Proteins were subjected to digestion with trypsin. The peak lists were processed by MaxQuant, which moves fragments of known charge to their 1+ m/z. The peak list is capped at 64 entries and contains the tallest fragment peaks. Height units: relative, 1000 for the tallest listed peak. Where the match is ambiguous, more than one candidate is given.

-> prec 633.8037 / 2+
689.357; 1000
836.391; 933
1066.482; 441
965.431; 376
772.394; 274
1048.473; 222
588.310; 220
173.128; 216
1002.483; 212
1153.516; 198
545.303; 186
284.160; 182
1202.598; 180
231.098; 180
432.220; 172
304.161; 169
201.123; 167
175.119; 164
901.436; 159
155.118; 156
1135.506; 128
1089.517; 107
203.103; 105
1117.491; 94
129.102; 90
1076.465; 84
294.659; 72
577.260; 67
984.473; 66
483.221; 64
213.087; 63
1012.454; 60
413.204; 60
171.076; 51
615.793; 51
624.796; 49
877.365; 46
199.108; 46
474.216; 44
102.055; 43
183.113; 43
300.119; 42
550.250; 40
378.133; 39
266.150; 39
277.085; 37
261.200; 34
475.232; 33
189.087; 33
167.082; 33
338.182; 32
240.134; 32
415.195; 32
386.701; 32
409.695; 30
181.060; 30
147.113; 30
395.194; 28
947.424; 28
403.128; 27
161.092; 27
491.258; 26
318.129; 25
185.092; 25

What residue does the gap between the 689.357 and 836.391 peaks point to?
For a gap of 147.034, the match is methionine (M) with oxidation, with residue mass 147.035.

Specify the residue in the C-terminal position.
The residue is arginine (R).

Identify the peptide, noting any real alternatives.
LSTEM[Oxidation]GSLQER, 99%

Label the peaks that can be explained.
102.06 -> E immonium | 161.09 -> internal ST-CO | 171.08 -> internal ST-H2O | 173.13 -> a_2 | 175.12 -> y_1 | 183.11 -> b_2-H2O | 189.09 -> internal ST | 201.12 -> b_2 | 203.10 -> internal TE-CO | 213.09 -> internal TE-H2O | 231.10 -> internal TE | 277.09 -> internal EM[Oxidation] | 284.16 -> b_3-H2O | 300.12 -> internal STE-H2O | 304.16 -> y_2 | 318.13 -> internal STE | 378.13 -> internal TEM[Oxidation] | 409.70 -> y_7-H2O 2+ | 413.20 -> b_4-H2O | 415.20 -> y_3-NH3 | 432.22 -> y_3 | 474.22 -> y_8-H2O 2+ | 483.22 -> y_8 2+ | 545.30 -> y_4 | 577.26 -> y_10 2+ | 624.80 -> p-H2O 2+ | 689.36 -> y_6 | 772.39 -> y_7-CH4SO | 836.39 -> y_7 | 901.44 -> y_8-CH4SO | 947.42 -> y_8-H2O | 965.43 -> y_8 | 1002.48 -> y_9-CH4SO | 1048.47 -> y_9-H2O | 1066.48 -> y_9 | 1089.52 -> y_10-CH4SO | 1135.51 -> y_10-H2O | 1153.52 -> y_10